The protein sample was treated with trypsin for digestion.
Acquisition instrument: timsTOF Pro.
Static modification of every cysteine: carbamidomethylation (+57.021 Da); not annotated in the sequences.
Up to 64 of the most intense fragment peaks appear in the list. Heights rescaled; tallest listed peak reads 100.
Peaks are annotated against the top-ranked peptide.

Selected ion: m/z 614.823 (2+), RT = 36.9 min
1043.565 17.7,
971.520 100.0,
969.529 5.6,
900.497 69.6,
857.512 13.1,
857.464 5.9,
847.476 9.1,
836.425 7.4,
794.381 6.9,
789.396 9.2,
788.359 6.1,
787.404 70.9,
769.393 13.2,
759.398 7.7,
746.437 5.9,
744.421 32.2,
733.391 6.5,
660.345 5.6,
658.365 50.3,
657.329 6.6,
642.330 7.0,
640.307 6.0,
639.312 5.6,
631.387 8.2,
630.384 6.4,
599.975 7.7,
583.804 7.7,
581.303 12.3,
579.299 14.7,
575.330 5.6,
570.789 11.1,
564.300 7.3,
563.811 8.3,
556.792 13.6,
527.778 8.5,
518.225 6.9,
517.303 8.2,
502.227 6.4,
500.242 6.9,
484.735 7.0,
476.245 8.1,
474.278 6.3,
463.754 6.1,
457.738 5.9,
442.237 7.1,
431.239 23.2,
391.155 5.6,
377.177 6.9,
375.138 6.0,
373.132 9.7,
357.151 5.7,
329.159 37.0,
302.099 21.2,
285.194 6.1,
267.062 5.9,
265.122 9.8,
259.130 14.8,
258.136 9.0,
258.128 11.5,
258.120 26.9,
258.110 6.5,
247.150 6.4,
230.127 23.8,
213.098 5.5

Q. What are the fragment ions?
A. a2 at 230.127, b2 at 258.120, b3 at 329.159, y4 at 431.239, b4 at 442.237, y10-17(2+) at 570.789, y10(2+) at 579.299, y6 at 658.365, y7-18 at 769.393, y7 at 787.404, y8 at 900.497, y9 at 971.520

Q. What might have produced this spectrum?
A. AWALENLNAAR
How sure: secure, 99%
Probable co-eluting peptide: DADALNLAGIEK (2+, m/z 615.32): b3 at 302.099, b4 at 373.132, y6 at 630.384, y7 at 744.421, y10 at 1043.565